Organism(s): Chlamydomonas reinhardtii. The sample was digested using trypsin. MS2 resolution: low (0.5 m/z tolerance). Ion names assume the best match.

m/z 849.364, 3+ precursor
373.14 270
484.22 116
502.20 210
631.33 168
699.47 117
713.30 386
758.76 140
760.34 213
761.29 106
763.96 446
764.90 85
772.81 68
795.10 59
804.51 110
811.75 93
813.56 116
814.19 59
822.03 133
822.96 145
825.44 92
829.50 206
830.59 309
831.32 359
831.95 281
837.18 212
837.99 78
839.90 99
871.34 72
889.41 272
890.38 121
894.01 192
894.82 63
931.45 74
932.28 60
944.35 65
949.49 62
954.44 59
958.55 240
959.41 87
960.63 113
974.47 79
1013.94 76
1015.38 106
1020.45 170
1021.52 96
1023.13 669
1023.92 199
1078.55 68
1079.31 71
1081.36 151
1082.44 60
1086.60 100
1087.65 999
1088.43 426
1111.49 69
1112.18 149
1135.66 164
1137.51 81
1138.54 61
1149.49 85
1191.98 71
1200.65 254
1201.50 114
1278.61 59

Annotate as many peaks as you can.
373.14 -> y3; 502.20 -> y4; 631.33 -> y5; 760.34 -> y6; 889.41 -> y7; 1020.45 -> y8; 1149.49 -> y9; 1278.61 -> y10; 1135.66 -> y19++; 795.10 -> y20+++; 974.47 -> b9; 1137.51 -> b10; 699.47 -> b12++; 763.96 -> b13++; 829.50 -> b14++; 894.01 -> b15++; 958.55 -> b16++; 1023.13 -> b17++; 1087.65 -> b18++; 1200.65 -> b20++; 484.22 -> y4-H2O; 871.34 -> y7-H2O; 949.49 -> b16-H2O++; 1013.94 -> b17-H2O++; 1078.55 -> b18-H2O++; 761.29 -> y6 M+1; 890.38 -> y7 M+1; 1021.52 -> y8 M+1; 1138.54 -> b10 M+1

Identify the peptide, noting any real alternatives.
1. YIFGGHVAEYMEEMEEEEPEK (confidence 0.99)

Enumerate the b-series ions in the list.
b9, b10, b12, b13, b14, b15, b16, b17, b18 and b20.

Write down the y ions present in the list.
y3, y4, y5, y6, y7, y8, y9, y10, y19 and y20.

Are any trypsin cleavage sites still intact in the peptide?
No missed sites.

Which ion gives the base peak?
m/z 1087.65 is labelled b18++, which refers to the first 18 residues (YIFGGHVAEYMEEMEEEE), charge 2+.